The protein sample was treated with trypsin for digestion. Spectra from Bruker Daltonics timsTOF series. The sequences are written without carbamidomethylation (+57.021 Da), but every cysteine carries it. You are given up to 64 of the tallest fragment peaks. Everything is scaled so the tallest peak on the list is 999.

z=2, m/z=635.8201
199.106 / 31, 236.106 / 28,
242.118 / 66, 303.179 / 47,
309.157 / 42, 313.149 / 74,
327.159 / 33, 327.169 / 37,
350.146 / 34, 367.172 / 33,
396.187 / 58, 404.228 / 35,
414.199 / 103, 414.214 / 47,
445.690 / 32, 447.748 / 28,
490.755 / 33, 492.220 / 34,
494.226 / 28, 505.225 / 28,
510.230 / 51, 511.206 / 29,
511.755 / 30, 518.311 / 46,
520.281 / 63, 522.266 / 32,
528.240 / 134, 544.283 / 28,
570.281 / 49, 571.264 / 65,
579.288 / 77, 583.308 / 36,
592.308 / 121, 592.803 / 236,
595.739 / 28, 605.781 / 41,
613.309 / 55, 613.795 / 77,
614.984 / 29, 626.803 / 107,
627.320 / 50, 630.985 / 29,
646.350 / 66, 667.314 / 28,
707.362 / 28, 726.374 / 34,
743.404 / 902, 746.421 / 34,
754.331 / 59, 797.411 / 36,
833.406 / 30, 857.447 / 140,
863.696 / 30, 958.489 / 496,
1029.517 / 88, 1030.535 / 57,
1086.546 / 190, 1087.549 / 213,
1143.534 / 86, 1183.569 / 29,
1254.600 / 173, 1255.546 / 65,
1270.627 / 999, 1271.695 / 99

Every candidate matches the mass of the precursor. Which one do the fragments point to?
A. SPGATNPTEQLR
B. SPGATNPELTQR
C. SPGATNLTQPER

Chosen: B (SPGATNPELTQR). Matching b and y ions: 10 for A, 13 for B and 9 for C.

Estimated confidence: near certain, 99%
Matched peaks: y2 at 303.179; y3 at 404.228; y5 at 646.350; y6 at 743.404; y7 at 857.447; y8 at 958.489; y9 at 1029.517; y10 at 1086.546; y11 2+ at 592.308; b4 at 313.149; b5 at 414.199; b6 at 528.240; b8 at 754.331; y6-NH3 at 726.374; y11-H2O 2+ at 583.308; b5-H2O at 396.187; b6-H2O at 510.230; b6-NH3 at 511.206; precursor-NH3 2+ at 627.320; precursor at 1270.627; y10 M+1 at 1087.549